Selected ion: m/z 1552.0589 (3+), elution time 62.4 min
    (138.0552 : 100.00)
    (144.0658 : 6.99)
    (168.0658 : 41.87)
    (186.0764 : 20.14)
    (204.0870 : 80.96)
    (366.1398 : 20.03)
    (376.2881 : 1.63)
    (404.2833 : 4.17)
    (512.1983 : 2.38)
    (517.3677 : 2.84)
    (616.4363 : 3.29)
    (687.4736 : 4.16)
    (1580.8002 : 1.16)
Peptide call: no confident match
Neutral mass: 4653.155 Da

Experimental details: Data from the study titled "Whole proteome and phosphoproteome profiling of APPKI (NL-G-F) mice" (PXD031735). This sample is of Mus musculus origin. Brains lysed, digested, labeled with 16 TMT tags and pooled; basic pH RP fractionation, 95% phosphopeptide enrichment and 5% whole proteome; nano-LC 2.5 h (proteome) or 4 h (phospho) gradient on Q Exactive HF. Cleaved with trypsin. Instrument: Q Exactive HF, HCD.